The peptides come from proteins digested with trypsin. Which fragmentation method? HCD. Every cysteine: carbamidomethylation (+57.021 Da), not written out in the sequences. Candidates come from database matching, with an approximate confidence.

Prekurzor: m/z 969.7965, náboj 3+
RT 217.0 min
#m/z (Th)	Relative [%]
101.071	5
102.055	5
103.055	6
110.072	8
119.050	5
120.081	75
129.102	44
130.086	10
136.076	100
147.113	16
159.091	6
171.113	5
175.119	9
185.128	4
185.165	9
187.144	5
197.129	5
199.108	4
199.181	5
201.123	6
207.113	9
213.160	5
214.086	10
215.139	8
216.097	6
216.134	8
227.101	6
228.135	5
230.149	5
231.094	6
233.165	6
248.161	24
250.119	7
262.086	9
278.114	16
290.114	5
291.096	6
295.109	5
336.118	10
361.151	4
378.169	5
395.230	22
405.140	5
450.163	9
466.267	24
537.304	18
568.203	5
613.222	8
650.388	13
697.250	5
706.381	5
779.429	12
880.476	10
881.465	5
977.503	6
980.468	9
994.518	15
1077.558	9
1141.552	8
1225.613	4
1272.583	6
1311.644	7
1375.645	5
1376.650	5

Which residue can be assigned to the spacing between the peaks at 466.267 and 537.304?
For a gap of 71.037, the match is alanine (A), with residue mass 71.037.

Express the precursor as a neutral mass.
2906.368 Da, where the mass equals 3 times (m/z − 1.00728).

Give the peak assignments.
102.055 is imm(E), 120.081 is imm(F), 129.102 is y1-18, 130.086 is y1-17, 136.076 is imm(Y), 147.113 is y1, 185.128 is internal-LA, 187.144 is internal-TL-28, 197.129 is internal-TL-18, 201.123 is internal-LS, 215.139 is internal-TL, 216.097 is internal-NT, 216.134 is internal-SK, 230.149 is y2-18, 248.161 is y2, 250.119 is internal-YN-28, 262.086 is internal-M[Oxidation]N, 278.114 is internal-YN, 295.109 is internal-FM[Oxidation], 336.118 is b3, 378.169 is internal-TEF, 395.230 is y3, 450.163 is b4, 466.267 is y4, 537.304 is y5, 613.222 is b5, 650.388 is y6, 697.250 is b6-17, 779.429 is y7, 880.476 is y8, 977.503 is y9-17, 994.518 is y9, 1077.558 is y10-64, 1141.552 is y10, 1272.583 is b11, 1375.645 is y12, 1376.650 is y12 isotope

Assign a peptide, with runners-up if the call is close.
#1 DGYNYTLSKTEFLSFM[Oxidation]NTELAAFTK - 0.99

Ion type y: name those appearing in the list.
y1, y2, y3, y4, y5, y6, y7, y8, y9, y10 and y12.